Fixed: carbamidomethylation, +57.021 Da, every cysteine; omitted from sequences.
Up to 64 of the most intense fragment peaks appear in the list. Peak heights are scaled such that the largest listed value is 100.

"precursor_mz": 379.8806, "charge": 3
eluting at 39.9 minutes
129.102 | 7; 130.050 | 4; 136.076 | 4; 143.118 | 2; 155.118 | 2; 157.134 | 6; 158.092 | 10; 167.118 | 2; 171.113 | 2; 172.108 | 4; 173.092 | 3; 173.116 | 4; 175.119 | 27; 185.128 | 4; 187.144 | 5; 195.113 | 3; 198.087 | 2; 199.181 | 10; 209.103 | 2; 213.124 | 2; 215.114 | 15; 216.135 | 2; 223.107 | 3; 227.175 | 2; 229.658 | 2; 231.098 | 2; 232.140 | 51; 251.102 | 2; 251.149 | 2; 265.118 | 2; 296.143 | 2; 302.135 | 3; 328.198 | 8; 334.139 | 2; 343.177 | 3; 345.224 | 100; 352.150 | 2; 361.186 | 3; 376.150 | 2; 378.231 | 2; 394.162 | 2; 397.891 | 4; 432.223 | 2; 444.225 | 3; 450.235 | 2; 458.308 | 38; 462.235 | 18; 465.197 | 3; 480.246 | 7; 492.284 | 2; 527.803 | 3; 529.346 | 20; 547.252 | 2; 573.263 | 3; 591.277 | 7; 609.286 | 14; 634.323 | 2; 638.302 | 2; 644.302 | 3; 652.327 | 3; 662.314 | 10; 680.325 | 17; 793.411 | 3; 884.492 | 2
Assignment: KSYTEALIGR
P(correct): 99%
Not ruled out: none
Modified residues: none; Calculated mass: 1136.6190 Da; Explained intensity: 85%; Backbone bonds with an ion: 7 of 9; Source protein: Multifunctional 2-oxoglutarate metabolism enzyme (kgd, P9WIS5); Residues: 776-785; Protein's organism: Mycobacterium tuberculosis; Order not fixed by the main ion series: K1-S2, Y3-T4
Assignments: 175.119 is y1, 232.140 is y2, 345.224 is y3, 173.116 is y3++, 458.308 is y4, 229.658 is y4++, 529.346 is y5, 216.135 is b2, 480.246 is b4, 609.286 is b5, 680.325 is b6, 793.411 is b7, 158.092 is y1-NH3, 215.114 is y2-NH3, 328.198 is y3-NH3, 361.186 is b3-H2O, 462.235 is b4-H2O, 591.277 is b5-H2O, 296.143 is b5-H2O++, 662.314 is b6-H2O, 652.327 is a6, 143.118 is IG-CO internal, 157.134 is AL-CO internal, 171.113 is IG internal, 185.128 is AL internal, 199.181 is LI-CO internal, 223.107 is SY-CO internal, 227.175 is LI internal, 231.098 is TE internal, 251.102 is SY internal, 265.118 is YT internal, 302.135 is TEA internal, 334.139 is SYT-H2O internal, 352.150 is SYT internal, 376.150 is YTE-H2O internal, 394.162 is YTE internal, 465.197 is YTEA internal, 136.076 is imm(Y)

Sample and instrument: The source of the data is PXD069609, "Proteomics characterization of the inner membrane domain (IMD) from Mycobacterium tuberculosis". Species of origin: Mycobacterium tuberculosis TBR27. Sample conditions: material: inner membrane domain fraction; medium: Middlebrook 7H9 with OADC. For digestion, trypsin was used. MS/MS acquired on Q Exactive.